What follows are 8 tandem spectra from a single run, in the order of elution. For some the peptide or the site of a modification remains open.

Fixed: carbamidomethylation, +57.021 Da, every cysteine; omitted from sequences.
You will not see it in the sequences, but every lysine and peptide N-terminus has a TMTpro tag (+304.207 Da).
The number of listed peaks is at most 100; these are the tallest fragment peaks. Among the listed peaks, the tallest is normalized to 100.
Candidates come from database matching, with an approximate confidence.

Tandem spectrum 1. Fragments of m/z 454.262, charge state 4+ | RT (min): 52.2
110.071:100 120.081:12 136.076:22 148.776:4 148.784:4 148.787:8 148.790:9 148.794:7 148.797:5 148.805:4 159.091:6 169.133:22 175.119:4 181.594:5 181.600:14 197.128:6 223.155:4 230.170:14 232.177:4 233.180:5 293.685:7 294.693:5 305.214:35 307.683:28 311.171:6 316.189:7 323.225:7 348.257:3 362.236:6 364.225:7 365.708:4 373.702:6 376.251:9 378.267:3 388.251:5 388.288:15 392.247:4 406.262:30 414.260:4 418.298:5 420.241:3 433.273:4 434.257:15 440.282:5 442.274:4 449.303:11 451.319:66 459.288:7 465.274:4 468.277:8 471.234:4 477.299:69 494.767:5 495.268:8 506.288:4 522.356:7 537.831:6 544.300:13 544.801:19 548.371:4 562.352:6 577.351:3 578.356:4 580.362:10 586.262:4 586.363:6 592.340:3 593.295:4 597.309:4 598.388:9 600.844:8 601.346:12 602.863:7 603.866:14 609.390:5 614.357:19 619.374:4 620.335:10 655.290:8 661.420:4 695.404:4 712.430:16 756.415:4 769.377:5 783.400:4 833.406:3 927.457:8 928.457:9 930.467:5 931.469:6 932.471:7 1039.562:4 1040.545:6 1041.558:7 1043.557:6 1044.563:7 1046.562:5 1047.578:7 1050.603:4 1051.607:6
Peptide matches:
1. TAHIVLEDGTK and a sodium ion in place of a proton (+21.982 Da), position not fixed by the fragments (prob. 90%)
Explained peaks: 110.071 imm. H; 477.299 b2; 451.319 y1; 305.214 whole tag; 406.262 b1; 307.683 b3^2+; 614.357 b3; 544.300 y7^2+; 449.303 a2; 600.844 y8^2+; 459.288 b2-H2O; 364.225 b4^2+; 586.363 a3; 373.702 y4^2+; 609.390 y3; 494.767 y6^2+; 378.267 a1

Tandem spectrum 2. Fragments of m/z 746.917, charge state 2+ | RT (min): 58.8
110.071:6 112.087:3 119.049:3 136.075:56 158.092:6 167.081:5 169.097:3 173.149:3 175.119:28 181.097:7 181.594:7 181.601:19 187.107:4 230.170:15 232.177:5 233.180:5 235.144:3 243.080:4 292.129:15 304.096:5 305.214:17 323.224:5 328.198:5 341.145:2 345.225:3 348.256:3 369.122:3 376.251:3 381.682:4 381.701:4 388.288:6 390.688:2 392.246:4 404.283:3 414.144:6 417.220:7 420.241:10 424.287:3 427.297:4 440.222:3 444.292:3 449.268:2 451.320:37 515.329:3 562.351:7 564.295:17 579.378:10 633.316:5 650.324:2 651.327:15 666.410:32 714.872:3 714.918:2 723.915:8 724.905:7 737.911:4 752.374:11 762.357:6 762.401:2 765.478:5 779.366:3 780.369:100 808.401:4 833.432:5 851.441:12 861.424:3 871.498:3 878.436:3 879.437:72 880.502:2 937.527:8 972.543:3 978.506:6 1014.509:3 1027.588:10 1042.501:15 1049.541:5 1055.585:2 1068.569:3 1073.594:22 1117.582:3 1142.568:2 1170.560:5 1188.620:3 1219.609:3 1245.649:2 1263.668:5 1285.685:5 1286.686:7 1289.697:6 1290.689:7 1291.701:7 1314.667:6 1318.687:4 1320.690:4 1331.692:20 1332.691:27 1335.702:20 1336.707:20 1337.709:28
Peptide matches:
1. DTTAS(fo)AVAVGLR (prob. 70%)
2. DTT(fo)ASAVAVGLR (prob. 15%)
3. something else (prob. 15%)
Positional isomers that this scan does not fully resolve.
Explained peaks for the leading candidate: 879.437 b6; 175.119 y1; 1073.594 y11; 305.214 whole tag; 851.441 a6; 420.241 b1; 158.092 y1-NH3; 978.506 b7; 1049.541 b8; 328.198 y3-NH3; 392.246 a1; 808.401 b5; 737.911 precursor-H2O^2+; 345.225 y3; 444.292 y4; 112.087 imm. R-NH3; 861.424 b6-H2O; 972.543 y10; 515.329 y5; 871.498 y9; 1055.585 y11-H2O

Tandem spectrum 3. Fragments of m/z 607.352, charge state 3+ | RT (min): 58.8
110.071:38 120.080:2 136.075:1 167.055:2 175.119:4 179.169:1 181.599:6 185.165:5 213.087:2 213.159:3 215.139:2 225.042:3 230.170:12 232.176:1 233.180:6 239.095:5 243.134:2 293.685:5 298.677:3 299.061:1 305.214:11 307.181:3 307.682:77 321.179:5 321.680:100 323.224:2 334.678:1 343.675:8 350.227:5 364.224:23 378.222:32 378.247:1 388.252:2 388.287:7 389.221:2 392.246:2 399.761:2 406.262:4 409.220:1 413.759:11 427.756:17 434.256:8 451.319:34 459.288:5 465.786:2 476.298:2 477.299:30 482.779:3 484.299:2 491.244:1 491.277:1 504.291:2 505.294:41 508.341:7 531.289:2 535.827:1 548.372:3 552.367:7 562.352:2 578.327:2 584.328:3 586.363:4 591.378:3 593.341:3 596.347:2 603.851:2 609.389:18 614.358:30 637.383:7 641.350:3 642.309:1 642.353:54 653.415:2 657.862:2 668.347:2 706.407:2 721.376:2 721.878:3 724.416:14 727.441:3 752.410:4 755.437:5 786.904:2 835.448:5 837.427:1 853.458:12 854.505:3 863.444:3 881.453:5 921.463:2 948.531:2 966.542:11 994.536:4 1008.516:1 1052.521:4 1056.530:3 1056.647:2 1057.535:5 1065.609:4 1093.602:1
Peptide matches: no confident match

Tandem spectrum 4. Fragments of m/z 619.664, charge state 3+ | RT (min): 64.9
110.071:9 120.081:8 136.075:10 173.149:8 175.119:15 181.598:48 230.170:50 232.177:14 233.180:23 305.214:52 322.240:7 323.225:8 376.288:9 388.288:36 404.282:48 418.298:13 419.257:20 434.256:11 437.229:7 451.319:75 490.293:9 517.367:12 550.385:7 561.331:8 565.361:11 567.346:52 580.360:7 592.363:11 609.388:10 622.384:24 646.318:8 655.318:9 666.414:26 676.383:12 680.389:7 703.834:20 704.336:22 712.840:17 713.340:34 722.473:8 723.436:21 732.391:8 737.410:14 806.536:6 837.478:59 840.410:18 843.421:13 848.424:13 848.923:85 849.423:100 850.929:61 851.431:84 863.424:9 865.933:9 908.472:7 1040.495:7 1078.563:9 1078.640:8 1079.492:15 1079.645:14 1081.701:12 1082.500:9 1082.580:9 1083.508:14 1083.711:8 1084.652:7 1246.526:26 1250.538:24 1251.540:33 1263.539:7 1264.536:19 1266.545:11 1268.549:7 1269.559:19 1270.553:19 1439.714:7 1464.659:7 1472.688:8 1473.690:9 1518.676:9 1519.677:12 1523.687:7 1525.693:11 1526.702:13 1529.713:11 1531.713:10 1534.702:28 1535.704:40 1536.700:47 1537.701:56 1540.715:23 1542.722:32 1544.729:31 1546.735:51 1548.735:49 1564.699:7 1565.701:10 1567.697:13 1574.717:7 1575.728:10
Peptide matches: no peptide assigned

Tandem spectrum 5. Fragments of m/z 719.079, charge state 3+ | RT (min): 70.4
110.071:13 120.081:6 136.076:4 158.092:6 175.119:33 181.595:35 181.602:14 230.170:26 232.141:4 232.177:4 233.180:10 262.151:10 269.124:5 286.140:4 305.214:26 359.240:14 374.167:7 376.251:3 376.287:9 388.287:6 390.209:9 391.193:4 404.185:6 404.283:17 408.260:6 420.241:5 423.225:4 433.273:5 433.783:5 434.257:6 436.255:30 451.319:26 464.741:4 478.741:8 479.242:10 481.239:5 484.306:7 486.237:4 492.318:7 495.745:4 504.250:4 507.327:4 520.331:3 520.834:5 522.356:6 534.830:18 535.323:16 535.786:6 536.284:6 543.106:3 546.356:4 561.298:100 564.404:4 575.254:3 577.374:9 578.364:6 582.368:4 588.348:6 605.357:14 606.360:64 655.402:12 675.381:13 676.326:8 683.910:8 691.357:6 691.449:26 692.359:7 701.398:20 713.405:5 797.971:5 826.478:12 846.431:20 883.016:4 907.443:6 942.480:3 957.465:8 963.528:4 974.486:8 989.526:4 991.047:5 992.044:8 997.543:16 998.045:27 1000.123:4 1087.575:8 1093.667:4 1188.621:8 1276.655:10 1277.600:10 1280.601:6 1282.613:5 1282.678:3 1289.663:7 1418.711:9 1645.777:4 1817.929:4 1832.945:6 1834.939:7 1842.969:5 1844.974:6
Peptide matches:
1. KETTIQGLDGLSER (prob. 99%)
Explained intensity: 33%; Bond coverage: 12 of 13
Explained peaks: 561.298 y5; 175.119 y1; 305.214 whole tag; 846.431 y8; 534.830 b4^2+; 826.478 b10^2+; 655.402 b6^2+; 1418.711 y13; 1087.575 y10; 676.326 y6; 974.486 y9; 683.910 b7^2+; 1188.621 y11; 957.465 y9-NH3; 478.741 y9-H2O^2+; 484.306 b3^2+; 374.167 y3-NH3; 1289.663 y12; 158.092 y1-NH3; 797.971 b9^2+; 713.405 precursor-NH3^3+; 433.783 b2^2+; 286.140 internal-GLD; 883.016 b11^2+; 391.193 y3; 582.368 b5-H2O^2+

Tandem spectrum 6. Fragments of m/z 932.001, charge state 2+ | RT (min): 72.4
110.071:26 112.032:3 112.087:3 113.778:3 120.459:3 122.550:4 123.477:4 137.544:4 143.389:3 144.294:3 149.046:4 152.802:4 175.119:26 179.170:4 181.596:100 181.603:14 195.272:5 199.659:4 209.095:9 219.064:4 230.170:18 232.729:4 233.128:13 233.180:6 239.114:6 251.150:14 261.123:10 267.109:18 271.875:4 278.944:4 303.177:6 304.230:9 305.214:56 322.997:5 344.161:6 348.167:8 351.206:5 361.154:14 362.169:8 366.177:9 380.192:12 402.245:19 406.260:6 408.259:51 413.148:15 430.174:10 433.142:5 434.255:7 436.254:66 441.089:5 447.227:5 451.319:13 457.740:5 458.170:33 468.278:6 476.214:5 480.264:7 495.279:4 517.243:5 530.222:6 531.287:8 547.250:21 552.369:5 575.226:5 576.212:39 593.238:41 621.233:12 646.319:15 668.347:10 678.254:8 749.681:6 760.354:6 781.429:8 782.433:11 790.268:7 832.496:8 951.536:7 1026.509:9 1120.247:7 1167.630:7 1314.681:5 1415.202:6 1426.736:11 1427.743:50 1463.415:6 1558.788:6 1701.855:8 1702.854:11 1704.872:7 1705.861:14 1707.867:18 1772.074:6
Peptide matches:
1. MPYTNAVIHEVQR at M+1 (prob. 99%)
Explained intensity: 40%; Bond coverage: 8 of 12
Explained peaks: 436.254 b1; 305.214 whole tag; 408.259 a1; 1427.743 y12 iso1; 110.071 imm. H; 175.119 y1; 547.250 internal-PYTNA; 402.245 y3; 646.319 internal-PYTNAV; 380.192 internal-IHE; 782.433 y6 iso1; 1426.736 y12; 668.347 y5; 366.177 internal-HEV; 348.167 internal-HEV-H2O; 781.429 y6; 531.287 y4; 362.169 internal-PYT; 951.536 y8; 344.161 internal-PYT-H2O; 303.177 y2; 1314.681 b9-NH3; 476.214 internal-PYTN; 112.087 imm. R-NH3

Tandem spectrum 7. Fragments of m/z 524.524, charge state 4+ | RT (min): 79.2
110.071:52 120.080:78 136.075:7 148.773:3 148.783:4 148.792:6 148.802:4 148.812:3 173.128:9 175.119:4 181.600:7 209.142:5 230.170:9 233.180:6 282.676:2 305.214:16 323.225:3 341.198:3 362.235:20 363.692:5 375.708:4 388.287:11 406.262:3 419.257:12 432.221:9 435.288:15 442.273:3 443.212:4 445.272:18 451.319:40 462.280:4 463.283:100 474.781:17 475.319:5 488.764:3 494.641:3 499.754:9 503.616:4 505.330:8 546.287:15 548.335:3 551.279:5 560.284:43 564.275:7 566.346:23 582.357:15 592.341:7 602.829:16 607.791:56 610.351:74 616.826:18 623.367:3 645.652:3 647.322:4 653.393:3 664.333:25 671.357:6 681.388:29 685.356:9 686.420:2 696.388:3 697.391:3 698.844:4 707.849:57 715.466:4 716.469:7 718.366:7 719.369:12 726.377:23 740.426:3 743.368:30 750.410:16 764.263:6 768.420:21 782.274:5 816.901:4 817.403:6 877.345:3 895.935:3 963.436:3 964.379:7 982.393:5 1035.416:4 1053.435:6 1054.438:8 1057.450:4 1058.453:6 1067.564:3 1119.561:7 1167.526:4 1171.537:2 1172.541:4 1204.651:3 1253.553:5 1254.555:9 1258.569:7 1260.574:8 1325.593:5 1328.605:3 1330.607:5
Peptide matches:
1. GTFASLSELHCDK and a sodium ion in place of a proton (+21.982 Da), position not fixed by the fragments (prob. 90%)
Explained peaks: 463.283 b2; 120.080 imm. F; 610.351 b3; 707.849 y9^2+; 607.791 y7^2+; 110.071 imm. H; 451.319 y1; 743.368 y10^2+; 681.388 b4; 664.333 y8^2+; 726.377 y3; 566.346 y2; 768.420 b5; 362.235 b1; 445.272 b2-H2O; 305.214 whole tag; 750.410 b5-H2O; 582.357 a3; 435.288 a2; 432.221 y4^2+; 685.356 b10^2+; 592.341 b3-H2O; 564.275 y6^2+; 1119.561 b8; 817.403 y11^2+ iso1; 363.692 y3^2+; 816.901 y11^2+; 698.844 y9-H2O^2+; 653.393 a4; 740.426 a5; 548.335 y2-H2O; 488.764 y5^2+

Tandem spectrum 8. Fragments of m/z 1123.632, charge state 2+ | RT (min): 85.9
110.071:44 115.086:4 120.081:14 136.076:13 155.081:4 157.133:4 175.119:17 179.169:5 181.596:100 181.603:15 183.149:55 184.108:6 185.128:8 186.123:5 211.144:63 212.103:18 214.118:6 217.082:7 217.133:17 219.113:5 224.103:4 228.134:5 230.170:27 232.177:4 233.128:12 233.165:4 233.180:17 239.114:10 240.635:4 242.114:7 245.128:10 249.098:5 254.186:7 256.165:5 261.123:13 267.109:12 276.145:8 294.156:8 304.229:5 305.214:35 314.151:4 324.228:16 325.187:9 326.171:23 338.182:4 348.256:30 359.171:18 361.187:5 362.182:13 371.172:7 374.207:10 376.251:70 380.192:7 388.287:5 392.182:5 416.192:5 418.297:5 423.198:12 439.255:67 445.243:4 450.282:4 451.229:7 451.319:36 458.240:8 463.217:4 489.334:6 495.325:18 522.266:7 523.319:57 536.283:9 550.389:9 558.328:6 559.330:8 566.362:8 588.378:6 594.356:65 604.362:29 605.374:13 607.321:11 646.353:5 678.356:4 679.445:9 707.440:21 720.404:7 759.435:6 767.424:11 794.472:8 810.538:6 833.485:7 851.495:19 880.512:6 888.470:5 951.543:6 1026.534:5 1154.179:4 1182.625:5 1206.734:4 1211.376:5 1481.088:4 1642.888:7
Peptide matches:
1. ALDYLAIGVHELAAISER at M+1 (prob. 85%)
2. something else (prob. 15%)
Explained intensity: 20%; Bond coverage: 10 of 17
Explained peaks: 376.251 b1; 110.071 imm. H; 305.214 whole tag; 348.256 a1; 604.362 b3; 175.119 y1; 136.076 imm. Y; 767.424 b4; 951.543 b6; 489.334 b2; 880.512 b5; 759.435 y7; 888.470 y8; 646.353 y6

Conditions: Organism(s): Mus musculus. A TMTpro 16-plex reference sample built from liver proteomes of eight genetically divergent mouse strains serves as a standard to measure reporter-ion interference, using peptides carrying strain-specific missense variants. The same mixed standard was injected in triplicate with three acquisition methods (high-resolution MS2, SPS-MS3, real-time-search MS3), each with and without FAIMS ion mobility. Sample details: material: liver; mixed channels: liver from 8 mouse strains (129S1/SvImJ, A/J, C57BL/6J, CAST/EiJ, NOD/ShiLtJ, NZO/HlLtJ, PWK/PhJ, WSB/EiJ). For digestion, trypsin was used. MS/MS on Orbitrap Eclipse, fragmentation by HCD.